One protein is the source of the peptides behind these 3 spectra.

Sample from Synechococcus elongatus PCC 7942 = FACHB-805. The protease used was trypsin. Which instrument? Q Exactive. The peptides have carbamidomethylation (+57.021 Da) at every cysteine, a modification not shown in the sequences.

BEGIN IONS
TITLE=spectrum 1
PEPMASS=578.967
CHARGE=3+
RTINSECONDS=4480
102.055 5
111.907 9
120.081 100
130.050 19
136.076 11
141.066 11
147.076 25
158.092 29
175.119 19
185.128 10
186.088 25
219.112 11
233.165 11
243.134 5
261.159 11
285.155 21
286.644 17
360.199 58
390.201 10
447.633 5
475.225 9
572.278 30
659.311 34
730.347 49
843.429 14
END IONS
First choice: NAVAFLEFLASPDGQR
Confidence in the match: very high
Marked peaks:
175.119 y1
360.199 y3
475.225 y4
572.278 y5
286.644 y5++
659.311 y6
730.347 y7
843.429 y8
186.088 b2
285.155 b3
158.092 a2
185.128 internal LA
219.112 internal AF
233.165 internal FL-CO
243.134 internal LE
261.159 internal FL
390.201 internal FLE
102.055 E immonium
120.081 F immonium

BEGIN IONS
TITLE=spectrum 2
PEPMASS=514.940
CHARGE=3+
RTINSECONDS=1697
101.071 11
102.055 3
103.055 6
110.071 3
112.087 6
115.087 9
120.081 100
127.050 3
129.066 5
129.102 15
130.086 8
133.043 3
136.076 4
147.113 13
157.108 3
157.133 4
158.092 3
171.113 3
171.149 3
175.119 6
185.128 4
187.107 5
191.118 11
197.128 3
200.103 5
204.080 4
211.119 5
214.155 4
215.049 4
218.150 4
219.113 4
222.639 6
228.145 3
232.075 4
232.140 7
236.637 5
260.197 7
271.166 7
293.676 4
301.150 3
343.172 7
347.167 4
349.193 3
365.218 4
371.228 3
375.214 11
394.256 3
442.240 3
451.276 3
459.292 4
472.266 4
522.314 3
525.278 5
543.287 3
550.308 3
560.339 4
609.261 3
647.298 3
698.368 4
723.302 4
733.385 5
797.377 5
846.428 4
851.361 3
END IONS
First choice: FARPPQGNDTAQIK
Confidence in the match: very high
Marked peaks:
147.113 y1
260.197 y2
459.292 y4
560.339 y5
846.428 y8
442.240 y12+++
698.368 y13++
219.113 b2
375.214 b3
472.266 b4
236.637 b4++
349.193 b6++
129.102 y1-H2O
130.086 y1-NH3
371.228 y3-NH3
191.118 a2
200.103 internal AQ
228.145 internal AR
301.150 internal TAQ
609.261 internal PPQGND
101.071 Q immonium
112.087 R-NH3 immonium
120.081 F immonium

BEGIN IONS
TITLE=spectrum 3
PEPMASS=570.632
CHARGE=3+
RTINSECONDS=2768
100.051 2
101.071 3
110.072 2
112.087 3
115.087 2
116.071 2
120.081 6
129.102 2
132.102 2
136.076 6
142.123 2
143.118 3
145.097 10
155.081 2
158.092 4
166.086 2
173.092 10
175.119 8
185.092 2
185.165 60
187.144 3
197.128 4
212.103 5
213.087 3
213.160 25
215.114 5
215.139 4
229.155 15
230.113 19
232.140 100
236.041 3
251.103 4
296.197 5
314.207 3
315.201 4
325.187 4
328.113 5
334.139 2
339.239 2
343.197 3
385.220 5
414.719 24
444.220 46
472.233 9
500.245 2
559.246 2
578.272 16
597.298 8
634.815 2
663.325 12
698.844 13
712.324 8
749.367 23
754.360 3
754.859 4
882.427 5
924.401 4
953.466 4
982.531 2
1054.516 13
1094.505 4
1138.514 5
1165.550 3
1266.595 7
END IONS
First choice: VLTAGLPDDLRDPDGR
Confidence in the match: very high
Marked peaks:
175.119 y1
232.140 y2
444.220 y4
559.246 y5
414.719 y7++
472.233 y8++
578.272 y10++
634.815 y11++
663.325 y12++
698.844 y13++
749.367 y14++
213.160 b2
314.207 b3
158.092 y1-NH3
215.114 y2-NH3
1138.514 y10-NH3
296.197 b3-H2O
185.165 a2
145.097 internal TA-CO
155.081 internal TA-H2O
173.092 internal TA
185.092 internal PD-CO
187.144 internal LT-CO
197.128 internal LT-H2O
212.103 internal TAG-H2O
213.087 internal PD
215.139 internal LT
230.113 internal TAG
328.113 internal PDD
343.197 internal LTAG
385.220 internal DLR
500.245 internal DDLR
597.298 internal PDDLR
712.324 internal PDDLRD
112.087 R-NH3 immonium

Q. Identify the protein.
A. Iron transport system substrate-binding protein (Synpcc7942_1409, Q31ND0).

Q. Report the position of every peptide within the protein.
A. VLTAGLPDDLRDPDGR (107-122), FARPPQGNDTAQIK (197-210), NAVAFLEFLASPDGQR (271-286).

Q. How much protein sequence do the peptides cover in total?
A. Covered residues: 46/340 (14%).